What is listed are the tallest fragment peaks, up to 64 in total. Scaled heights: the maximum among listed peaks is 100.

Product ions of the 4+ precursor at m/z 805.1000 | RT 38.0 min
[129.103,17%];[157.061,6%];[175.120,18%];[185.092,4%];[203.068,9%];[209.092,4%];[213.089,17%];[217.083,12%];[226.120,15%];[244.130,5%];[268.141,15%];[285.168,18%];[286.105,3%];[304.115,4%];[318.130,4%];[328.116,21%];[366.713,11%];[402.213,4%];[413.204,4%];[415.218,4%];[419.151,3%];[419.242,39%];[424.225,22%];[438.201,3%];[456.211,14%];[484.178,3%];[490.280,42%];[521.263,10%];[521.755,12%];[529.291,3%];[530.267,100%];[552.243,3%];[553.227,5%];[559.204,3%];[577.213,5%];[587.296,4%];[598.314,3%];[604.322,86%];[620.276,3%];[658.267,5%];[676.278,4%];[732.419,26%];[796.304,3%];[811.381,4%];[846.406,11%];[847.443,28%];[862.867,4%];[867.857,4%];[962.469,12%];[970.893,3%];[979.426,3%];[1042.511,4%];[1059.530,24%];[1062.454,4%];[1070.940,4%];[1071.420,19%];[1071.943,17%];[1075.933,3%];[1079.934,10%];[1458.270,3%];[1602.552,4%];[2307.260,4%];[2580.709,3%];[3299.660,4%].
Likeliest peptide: ESLSSSKSDTDTGVC(+57.02)SGTDEDPDDKNAPFR - 0.80; else ESSLSSKSDTDTGVC(+57.02)SGTDEDPDDKNAPFR - 0.05
The peaks leave doubt about the order of one residue pair.
Ion assignments under the best match: 530.27 is y9^2; 604.32 is y5; 490.28 is y4; 419.24 is y3; 847.44 is y7; 732.42 is y6; 1059.53 is y9; 424.23 is y7^2; 328.12 is internal DPD; 1071.42 is b21-NH3^2; 175.12 is y1; 213.09 is internal DP; 456.21 is internal PDDK; 521.76 is y9-NH3^2; 962.47 is y8; 217.08 is b2; 366.71 is y6^2; 521.26 is y9-H2O^2; 1079.93 is b21^2; 203.07 is internal SD; 244.13 is internal DK; 304.12 is internal SDT; 185.09 is internal DP-CO; 402.21 is y3-NH3; 1070.94 is b21-H2O^2; 415.22 is y7-H2O^2; 587.30 is y5-NH3; 318.13 is internal TDT; 286.11 is internal SDT-H2O

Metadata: Taxon: Homo sapiens. Tandem mass spectra were obtained by HCD.